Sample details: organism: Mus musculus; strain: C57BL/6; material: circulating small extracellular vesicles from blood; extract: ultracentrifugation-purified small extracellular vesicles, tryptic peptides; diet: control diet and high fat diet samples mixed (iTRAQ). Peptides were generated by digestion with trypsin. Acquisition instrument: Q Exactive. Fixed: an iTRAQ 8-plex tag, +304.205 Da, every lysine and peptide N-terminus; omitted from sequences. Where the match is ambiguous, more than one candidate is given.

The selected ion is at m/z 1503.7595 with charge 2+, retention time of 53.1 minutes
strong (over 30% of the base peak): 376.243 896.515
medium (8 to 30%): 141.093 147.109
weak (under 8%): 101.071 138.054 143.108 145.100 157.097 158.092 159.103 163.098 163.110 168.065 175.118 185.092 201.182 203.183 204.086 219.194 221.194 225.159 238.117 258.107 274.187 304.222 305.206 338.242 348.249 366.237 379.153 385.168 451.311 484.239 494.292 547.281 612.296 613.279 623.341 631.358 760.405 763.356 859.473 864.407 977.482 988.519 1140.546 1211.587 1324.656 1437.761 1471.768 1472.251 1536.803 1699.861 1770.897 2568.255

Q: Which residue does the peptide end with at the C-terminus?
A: Threonine (T)

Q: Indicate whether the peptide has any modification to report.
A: Yes. The peptide carries the following: oxidation on M8.

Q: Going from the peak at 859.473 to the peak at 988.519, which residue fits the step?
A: A gap of 129.046 fits glutamate (E), residue mass 129.043.

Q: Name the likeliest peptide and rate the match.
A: APSAEVEM[+15.9949]TAYVLLAYLTSESSRPT, probability 99%

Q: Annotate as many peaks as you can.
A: 547.281: y5; 763.356: y7 +SE; 864.407: y8 +T; 977.482: y9 +L; 1140.546: y10 +Y; 1211.587: y11 +A; 1324.656: y12 +L; 1437.761: y13 +L; 1536.803: y14 +V; 1699.861: y15 +Y; 1770.897: y16 +A; 376.243: b1 +A; 631.358: b4 +PSA; 760.405: b5 +E; 859.473: b6 +V; 988.519: b7 +E; 348.249: a1; 385.168: internal PSAE; 484.239: internal PSAEV; 613.279: internal PSAEVE

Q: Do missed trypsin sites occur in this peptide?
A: The peptide contains none.

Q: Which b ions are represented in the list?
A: b1, b4, b5, b6 and b7.